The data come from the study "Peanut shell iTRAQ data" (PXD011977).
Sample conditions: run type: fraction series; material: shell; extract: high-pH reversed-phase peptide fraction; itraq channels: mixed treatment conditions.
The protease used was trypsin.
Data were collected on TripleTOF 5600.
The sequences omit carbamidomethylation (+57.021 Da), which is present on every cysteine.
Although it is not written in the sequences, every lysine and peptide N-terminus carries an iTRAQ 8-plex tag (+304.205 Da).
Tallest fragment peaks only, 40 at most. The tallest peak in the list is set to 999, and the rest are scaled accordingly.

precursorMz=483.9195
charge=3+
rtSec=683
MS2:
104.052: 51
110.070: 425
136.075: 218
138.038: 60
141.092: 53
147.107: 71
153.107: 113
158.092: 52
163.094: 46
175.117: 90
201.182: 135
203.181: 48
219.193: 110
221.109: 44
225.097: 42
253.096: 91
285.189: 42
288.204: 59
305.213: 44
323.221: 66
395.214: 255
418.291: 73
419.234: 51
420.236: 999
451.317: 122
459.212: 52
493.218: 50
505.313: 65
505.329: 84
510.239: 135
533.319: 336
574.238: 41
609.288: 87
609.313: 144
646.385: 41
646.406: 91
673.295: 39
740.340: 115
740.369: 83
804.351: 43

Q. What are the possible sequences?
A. DIIMVDHM[+15.9949]R (confidence 0.98)

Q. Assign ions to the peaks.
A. {"104.052": "imm(M)", "110.070": "imm(H)", "158.092": "y1-17", "175.117": "y1", "305.213": "intact tag", "395.214": "y3-64", "420.236": "b1", "459.212": "y3", "505.329": "a2", "510.239": "y4-64", "533.319": "b2", "574.238": "y4", "646.406": "b3", "673.295": "y5", "804.351": "y6"}

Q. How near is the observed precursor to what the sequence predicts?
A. Against the calculated m/z of 483.9214, the error is -3.9 ppm.

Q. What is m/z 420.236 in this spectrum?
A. The m/z 420.236 peak is b1, meaning the first residue (D), charge 1+.

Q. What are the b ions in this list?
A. b1, b2 and b3.